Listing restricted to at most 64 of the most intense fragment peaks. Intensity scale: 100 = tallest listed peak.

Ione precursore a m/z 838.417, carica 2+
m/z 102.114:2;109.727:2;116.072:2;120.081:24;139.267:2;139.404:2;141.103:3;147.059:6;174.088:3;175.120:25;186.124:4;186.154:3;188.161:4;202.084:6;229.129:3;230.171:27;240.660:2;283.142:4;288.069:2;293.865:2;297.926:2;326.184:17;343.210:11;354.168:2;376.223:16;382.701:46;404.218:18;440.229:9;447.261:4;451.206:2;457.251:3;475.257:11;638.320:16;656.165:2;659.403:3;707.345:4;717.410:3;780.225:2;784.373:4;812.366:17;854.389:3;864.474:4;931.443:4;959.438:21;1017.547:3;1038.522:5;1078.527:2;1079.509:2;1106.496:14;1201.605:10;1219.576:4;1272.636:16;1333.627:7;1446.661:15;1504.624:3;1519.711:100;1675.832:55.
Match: [+229.1629]-C[+71.0371]AYC[+71.0371]FFLNPAR
ID confidence: 99%
Chemical formula: C74[13C]4H115N18[15N]O18S2
Explained intensity: 60%
Cleavages seen: 9 of 10
Species: Mus musculus
Residues the ladder does not order: P9-A10
Interpreted peaks: imm F = 120.08, y_1 = 175.12, y_2-17 = 229.13, whole tag = 230.17, internal NPA = 283.14, y_3-17 = 326.18, y_3 = 343.21, a_1 = 376.22, b_1 = 404.22, y_4-17 = 440.23, a_2 = 447.26, y_4 = 457.25, b_2 = 475.26, b_3 = 638.32, y_6 = 717.41, a_4 = 784.37, b_4 = 812.37, y_7 = 864.47, a_5 = 931.44, b_5 = 959.44, y_8 = 1038.52, b_6 = 1106.50, y_9 = 1201.61, b_7 = 1219.58, y_10 = 1272.64, b_8 = 1333.63, prec = 1675.83

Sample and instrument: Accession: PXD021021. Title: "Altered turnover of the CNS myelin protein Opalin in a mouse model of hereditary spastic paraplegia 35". The sample material stems from Mus musculus. The sample: material: brain myelin; mixed conditions: wild type and FA2H knockout at 6, 13 and 17 months. Peptides were generated by digestion with trypsin. What were the spectra measured on? LTQ Orbitrap Velos. The software merged each recognised isotope cluster into one peak at charge 1.